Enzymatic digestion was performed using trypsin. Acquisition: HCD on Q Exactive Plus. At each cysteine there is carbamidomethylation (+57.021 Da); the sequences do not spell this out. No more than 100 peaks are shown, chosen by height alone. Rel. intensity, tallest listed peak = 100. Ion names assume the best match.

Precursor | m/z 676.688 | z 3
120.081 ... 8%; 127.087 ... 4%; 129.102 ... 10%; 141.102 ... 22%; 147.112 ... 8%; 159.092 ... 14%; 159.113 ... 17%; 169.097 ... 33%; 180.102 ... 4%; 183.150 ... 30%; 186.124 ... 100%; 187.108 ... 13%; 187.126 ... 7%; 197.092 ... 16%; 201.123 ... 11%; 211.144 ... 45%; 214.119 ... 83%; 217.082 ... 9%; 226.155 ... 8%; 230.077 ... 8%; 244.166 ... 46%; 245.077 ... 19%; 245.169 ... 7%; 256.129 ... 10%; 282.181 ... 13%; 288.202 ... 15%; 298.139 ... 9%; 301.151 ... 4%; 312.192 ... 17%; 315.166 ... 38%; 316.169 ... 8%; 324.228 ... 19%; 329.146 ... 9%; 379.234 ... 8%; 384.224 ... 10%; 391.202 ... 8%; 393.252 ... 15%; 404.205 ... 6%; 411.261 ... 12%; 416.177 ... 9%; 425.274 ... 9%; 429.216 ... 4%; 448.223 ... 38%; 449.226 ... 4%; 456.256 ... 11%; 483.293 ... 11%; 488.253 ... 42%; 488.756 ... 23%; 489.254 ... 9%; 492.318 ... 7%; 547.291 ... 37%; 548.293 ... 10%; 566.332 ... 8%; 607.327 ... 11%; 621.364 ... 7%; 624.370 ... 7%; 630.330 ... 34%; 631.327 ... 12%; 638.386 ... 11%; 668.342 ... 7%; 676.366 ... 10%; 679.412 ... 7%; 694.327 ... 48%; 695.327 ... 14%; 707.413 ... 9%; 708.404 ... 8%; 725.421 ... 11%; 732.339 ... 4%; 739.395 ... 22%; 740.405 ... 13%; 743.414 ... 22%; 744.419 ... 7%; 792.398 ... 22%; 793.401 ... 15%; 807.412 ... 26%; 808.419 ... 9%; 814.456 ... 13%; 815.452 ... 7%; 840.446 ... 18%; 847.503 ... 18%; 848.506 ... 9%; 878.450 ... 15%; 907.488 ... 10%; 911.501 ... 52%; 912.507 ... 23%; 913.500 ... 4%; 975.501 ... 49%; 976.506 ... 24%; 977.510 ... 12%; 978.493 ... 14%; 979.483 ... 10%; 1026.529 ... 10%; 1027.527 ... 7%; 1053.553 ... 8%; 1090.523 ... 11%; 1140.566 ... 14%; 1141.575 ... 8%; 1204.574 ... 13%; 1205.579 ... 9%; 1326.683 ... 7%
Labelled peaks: [(147.112, "y1 +K"), (244.166, "y2 +P"), (391.202, "y3 +M[Oxidation]"), (448.223, "y4 +G"), (547.291, "y5 +V"), (694.327, "y6 +M[Oxidation]"), (807.412, "y7 +L"), (404.205, "y7^2"), (878.450, "y8 +A"), (975.501, "y9 +P"), (488.253, "y9^2"), (1090.523, "y10 +D"), (1204.574, "y11 +N"), (214.119, "b2 +NV"), (315.166, "b3 +T"), (638.386, "b6 +PIL"), (725.421, "b7 +S"), (1053.553, "b10 +VND"), (129.102, "y1-H2O"), (226.155, "y2-H2O"), (384.224, "y4-CH4SO"), (483.293, "y5-CH4SO"), (630.330, "y6-CH4SO"), (743.414, "y7-CH4SO"), (814.456, "y8-CH4SO"), (911.501, "y9-CH4SO"), (456.256, "y9-CH4SO^2"), (1026.529, "y10-CH4SO"), (1140.566, "y11-CH4SO"), (197.092, "b2-NH3"), (298.139, "b3-NH3"), (621.364, "b6-NH3"), (707.413, "b7-H2O"), (186.124, "a2"), (141.102, "internal PA-CO"), (159.113, "internal SV-CO"), (169.097, "internal PA"), (183.150, "internal PI-CO"), (187.108, "internal SV"), (201.123, "internal VT"), (211.144, "internal PI"), (230.077, "internal ND"), (282.181, "internal PAL"), (301.151, "internal SVN"), (312.192, "internal TPI"), (324.228, "internal PIL"), (329.146, "internal VND"), (411.261, "internal VTPI"), (416.177, "internal SVND"), (425.274, "internal TPIL"), (429.216, "internal PALM[Oxidation]"), (624.370, "internal PILSVN"), (187.126, "a2+i"), (245.169, "y2+i"), (316.169, "b3+i"), (449.226, "y4+i"), (488.756, "y9^2+i"), (489.254, "y9^2+2i"), (548.293, "y5+i"), (695.327, "y6+i"), (744.419, "y7-CH4SO+i"), (808.419, "y7+i"), (815.452, "y8-CH4SO+i"), (912.507, "y9-CH4SO+i"), (976.506, "y9+i"), (977.510, "y9+2i"), (1027.527, "y10-CH4SO+i"), (1141.575, "y11-CH4SO+i"), (1205.579, "y11+i")]
Peptide: NVTPILSVNDPALM[Oxidation]VGM[Oxidation]PK
Reliability: near certain
Close rivals: n/a
Elemental formula: C88H150N22O28S2; Calculated monoisotopic mass: 2027.0431 Da; Explained intensity: 79%; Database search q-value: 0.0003; Precursor neutral mass: 2027.042 Da